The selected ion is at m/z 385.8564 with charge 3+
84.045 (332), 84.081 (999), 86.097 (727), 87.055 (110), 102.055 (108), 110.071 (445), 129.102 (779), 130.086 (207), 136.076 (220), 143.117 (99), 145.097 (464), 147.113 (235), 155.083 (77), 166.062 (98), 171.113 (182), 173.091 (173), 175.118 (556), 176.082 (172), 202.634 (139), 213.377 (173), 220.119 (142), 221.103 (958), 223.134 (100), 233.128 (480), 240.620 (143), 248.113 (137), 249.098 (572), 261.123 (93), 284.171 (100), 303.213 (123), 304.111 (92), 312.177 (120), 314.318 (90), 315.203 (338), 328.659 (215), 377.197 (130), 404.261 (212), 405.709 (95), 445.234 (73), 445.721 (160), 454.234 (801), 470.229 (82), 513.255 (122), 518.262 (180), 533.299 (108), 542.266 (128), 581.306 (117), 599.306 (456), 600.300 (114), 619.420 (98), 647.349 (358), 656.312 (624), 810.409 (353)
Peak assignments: {"175.118": "y1", "303.213": "y2", "404.261": "y3", "202.634": "y3++", "533.299": "y4", "647.349": "y5", "810.409": "y6", "405.709": "y6++", "454.234": "y7++", "249.098": "b2", "445.721": "y7-NH3++", "84.045": "a1", "221.103": "a2", "84.081": "immonium K-NH3", "87.055": "immonium N", "102.055": "immonium E", "110.071": "immonium H", "136.076": "immonium Y"}
Proposed peptide: [Gln->pyro-Glu]-QHPYNETKR
Conf.: confident
Theoretical neutral mass: 1154.5469 Da
Precursor mass error: +0.4 ppm
Bond coverage: 7 of 8
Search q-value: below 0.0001
Neutral mass: 1154.547 Da
Residues whose order the peaks leave open: Q1-H2

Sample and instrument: Sample organism: Maribacter sp. MAR_2009_72. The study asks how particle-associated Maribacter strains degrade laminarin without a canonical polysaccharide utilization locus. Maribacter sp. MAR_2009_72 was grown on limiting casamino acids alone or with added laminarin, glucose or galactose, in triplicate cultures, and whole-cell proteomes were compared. Digestion of the proteins employed trypsin. MS2 spectra: HCD, acquired on Q Exactive HF.